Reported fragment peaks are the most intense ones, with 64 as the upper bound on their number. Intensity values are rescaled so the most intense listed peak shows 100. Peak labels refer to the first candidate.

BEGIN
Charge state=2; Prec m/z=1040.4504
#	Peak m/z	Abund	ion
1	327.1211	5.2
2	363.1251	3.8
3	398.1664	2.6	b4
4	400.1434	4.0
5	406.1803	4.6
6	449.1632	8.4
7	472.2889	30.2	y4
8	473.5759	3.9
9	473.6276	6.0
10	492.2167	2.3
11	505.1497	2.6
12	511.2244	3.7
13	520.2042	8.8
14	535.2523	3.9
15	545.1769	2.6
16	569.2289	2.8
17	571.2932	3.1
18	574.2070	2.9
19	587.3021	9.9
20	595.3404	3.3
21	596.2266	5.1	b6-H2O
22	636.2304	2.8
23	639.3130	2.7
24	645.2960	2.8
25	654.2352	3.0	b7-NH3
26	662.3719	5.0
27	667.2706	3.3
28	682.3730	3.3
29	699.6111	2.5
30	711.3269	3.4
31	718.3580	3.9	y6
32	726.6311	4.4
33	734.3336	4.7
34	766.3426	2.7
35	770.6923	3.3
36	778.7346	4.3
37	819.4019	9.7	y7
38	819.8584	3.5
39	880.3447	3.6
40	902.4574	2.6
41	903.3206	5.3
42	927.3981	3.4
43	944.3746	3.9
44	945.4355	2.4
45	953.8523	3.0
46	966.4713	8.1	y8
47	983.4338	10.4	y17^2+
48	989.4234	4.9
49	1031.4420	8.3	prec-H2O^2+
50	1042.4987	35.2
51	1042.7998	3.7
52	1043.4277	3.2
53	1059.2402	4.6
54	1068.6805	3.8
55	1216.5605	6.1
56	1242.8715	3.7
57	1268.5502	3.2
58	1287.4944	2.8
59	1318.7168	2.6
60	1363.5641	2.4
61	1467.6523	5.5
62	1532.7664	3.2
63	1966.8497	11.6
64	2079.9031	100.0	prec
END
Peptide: NPDADTGPWC[Carbamidomethyl]FTMDPSIR
Match probability: 90%
Modifications: carbamidomethylation on C10; Formula: C89H130N24O30S2; Precursor error: +1.7 ppm; Protein match: Apolipoprotein(a) (LPA, P08519); Species: Homo sapiens; Measured neutral mass: 2078.886 Da; Order not fixed by the main ion series: P2-A4, D5-C10, M13-D14, P15-R18

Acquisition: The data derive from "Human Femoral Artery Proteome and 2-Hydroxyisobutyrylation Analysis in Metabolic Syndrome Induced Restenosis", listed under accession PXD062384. Taxon: Homo sapiens. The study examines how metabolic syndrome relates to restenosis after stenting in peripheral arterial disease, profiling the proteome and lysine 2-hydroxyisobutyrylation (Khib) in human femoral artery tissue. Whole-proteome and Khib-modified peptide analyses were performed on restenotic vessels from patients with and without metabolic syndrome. Cleavage enzyme: trypsin. Spectra from timsTOF Pro. Fragments with a clear isotope pattern were recalculated as singly charged ions.